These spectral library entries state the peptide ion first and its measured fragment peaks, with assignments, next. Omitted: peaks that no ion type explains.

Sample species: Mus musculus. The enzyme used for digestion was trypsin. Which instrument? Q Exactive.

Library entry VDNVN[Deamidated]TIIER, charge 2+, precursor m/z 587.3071
-----
175.119[21] (y1)
187.108[18] (a2)
215.103[29] (b2)
304.162[10] (y2)
329.146[45] (b3)
400.218[11] (y3-NH3)
417.244[11] (y3)
530.326[10] (y4)
631.378[26] (y5)
746.404[100] (y6)
845.470[19] (y7)
959.514[19] (y8)
1074.540[21] (y9)
-----
Reliability: 0.99

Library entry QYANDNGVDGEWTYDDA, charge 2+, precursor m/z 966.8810
-----
136.076[100] (Imm-Y)
159.092[63] (Imm-W)
187.071[16] (y2-H2O)
203.067[14] (int. DD-CO)
205.082[37] (y2)
231.061[43] (int. DD)
237.123[45] (int. TY-CO)
251.102[11] (int. YD-CO)
264.133[13] (a2)
265.118[27] (int. TY)
279.097[28] (int. YD)
288.134[16] (int. WT)
292.129[13] (b2)
302.097[21] (y3-H2O)
320.108[21] (y3)
344.119[24] (int. NDN)
363.167[12] (b3)
380.147[26] (int. TYD)
394.125[31] (int. YDD)
483.173[29] (y4)
495.172[21] (int. TYDD)
575.211[15] (b5-NH3)
584.221[21] (y5)
746.275[26] (b7-NH3)
770.304[11] (y6)
845.346[16] (b8-NH3)
862.367[14] (b8)
977.394[12] (b9)
1146.440[14] (b11-NH3)
1163.460[23] (b11)
-----
Reliability: 0.99